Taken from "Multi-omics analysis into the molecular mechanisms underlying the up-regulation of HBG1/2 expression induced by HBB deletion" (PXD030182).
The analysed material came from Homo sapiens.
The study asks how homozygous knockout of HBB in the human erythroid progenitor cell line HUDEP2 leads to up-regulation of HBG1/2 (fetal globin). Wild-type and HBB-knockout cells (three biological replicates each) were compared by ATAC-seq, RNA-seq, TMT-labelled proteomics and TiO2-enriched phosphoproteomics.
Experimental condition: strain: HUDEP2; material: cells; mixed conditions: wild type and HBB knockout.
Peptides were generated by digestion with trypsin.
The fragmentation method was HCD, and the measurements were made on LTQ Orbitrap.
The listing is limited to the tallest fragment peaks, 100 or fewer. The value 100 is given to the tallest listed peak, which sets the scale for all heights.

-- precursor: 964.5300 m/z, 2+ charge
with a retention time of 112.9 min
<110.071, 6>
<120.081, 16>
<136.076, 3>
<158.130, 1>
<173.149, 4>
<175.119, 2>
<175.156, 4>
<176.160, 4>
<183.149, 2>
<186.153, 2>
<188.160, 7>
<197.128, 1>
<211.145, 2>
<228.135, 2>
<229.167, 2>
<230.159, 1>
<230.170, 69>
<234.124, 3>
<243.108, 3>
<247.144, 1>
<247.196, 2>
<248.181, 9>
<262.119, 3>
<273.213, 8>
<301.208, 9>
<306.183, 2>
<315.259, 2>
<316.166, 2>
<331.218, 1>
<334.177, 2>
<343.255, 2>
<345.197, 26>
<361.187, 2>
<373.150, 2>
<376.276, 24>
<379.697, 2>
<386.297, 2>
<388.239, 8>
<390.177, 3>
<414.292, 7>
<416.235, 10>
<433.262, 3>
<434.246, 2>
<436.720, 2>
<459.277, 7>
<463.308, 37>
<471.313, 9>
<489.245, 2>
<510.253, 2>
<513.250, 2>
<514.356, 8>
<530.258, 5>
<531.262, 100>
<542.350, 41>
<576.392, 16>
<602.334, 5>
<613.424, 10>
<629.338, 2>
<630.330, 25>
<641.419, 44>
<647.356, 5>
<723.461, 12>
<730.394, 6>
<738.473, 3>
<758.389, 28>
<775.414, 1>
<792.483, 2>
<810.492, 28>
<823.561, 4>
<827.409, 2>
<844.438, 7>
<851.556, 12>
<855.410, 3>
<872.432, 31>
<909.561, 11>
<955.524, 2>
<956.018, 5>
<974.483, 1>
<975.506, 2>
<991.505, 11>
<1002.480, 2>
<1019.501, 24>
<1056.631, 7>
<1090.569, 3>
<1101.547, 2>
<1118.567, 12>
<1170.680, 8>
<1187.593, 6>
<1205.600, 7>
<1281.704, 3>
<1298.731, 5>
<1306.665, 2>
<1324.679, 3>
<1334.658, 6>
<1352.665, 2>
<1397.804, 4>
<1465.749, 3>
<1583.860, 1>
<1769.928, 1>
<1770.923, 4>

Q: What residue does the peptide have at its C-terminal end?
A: Lysine (K).

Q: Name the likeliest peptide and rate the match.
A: (tmt)-DADVQNFVSFISK(tmt)
Confidence: secure, 99%
Other possibilities: none close

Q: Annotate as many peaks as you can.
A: 120.081 (immonium F), 228.135 (int. VQ), 230.170 (intact tag), 234.124 (int. NF-28), 243.108 (int. QN), 247.144 (int. FV), 262.119 (int. NF), 316.166 (int. FVS-18), 334.177 (int. FVS), 345.197 (b1), 361.187 (int. NFV), 376.276 (y1), 388.239 (a2), 390.177 (int. QNF), 416.235 (b2), 463.308 (y2), 489.245 (int. VQNF), 513.250 (b3-18), 531.262 (b3), 576.392 (y3), 602.334 (a4), 630.330 (b4), 723.461 (y4), 730.394 (a5), 758.389 (b5), 792.483 (y5-18), 810.492 (y5), 844.438 (a6), 855.410 (b6-17), 872.432 (b6), 909.561 (y6), 955.524 (p-18^2+), 956.018 (p-17^2+), 991.505 (a7), 1002.480 (b7-17), 1019.501 (b7), 1056.631 (y7), 1090.569 (a8), 1101.547 (b8-17), 1118.567 (b8), 1170.680 (y8), 1187.593 (b9-18), 1205.600 (b9), 1281.704 (y9-17), 1298.731 (y9), 1324.679 (a10), 1334.658 (b10-18), 1352.665 (b10), 1397.804 (y10), 1465.749 (b11), 1583.860 (y12)

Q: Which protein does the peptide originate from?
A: Enoyl-CoA delta isomerase 1, mitochondrial (ECI1, P42126), residues 271 to 283.

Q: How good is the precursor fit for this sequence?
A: The error is -0.1 ppm relative to the theoretical m/z of 964.5301.

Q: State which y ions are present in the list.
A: y1, y2, y3, y4, y5, y6, y7, y8, y9, y10 and y12.